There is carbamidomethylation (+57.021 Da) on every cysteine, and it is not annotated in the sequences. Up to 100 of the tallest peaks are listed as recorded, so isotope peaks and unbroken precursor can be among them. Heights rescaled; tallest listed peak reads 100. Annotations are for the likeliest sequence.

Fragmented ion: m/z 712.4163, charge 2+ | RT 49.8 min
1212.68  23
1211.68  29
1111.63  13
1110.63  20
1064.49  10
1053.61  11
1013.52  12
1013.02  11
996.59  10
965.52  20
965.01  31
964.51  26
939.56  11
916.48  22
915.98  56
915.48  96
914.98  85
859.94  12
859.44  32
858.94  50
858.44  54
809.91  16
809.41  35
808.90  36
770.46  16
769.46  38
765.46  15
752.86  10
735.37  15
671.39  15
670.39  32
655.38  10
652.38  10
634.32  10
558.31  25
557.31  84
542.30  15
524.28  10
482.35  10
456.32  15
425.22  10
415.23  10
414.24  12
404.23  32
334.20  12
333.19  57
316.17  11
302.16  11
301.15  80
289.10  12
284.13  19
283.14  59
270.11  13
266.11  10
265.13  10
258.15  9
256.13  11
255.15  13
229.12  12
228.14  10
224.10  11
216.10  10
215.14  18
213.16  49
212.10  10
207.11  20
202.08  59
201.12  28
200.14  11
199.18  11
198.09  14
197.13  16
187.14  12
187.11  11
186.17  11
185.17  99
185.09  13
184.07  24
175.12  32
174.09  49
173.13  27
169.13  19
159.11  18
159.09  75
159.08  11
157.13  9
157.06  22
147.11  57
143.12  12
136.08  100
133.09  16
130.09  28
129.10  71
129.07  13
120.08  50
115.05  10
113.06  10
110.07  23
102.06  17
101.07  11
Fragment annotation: y1 = 175.12, y5 = 557.31, y6 = 670.39, y7 = 769.46, y9 = 939.56, y10 = 996.59, y11 = 1053.61, y12 = 1110.63, y13 = 1211.68, b2 = 213.16, b7 = 542.30, b8 = 655.38, y6-H2O = 652.38, b7-H2O = 524.28, a2 = 185.17, internal-TGG-H2O = 198.09, internal-TGG = 216.10, internal-GGL = 228.14, immonium E = 102.06, a2 iso1 = 186.17, y5 iso1 = 558.31, y6 iso1 = 671.39, y7 iso1 = 770.46, y12 iso1 = 1111.63, y13 iso1 = 1212.68
Best hit: VITGGGGLVIPGVER, probability 0.99
PTMs: none | Molecular formula: C63H110N18O19 | Calculated mass: 1422.8195 Da | Mass error: -1.0 ppm | Intensity explained: 24% | Cleavages seen: 10 of 14 | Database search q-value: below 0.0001 | Measured neutral mass: 1422.818 Da

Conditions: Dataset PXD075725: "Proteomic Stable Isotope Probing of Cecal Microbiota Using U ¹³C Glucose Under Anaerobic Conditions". Sample conditions: organism: mouse cecal microbiota; treatment: 100% U-13C glucose labelling; medium: deoxygenated M9 medium with 0.3 g/L sodium thioglycolate; setting: anaerobic incubation. Cleaved with trypsin. Peptides were fragmented with HCD and the spectra were recorded on Orbitrap Fusion Lumos.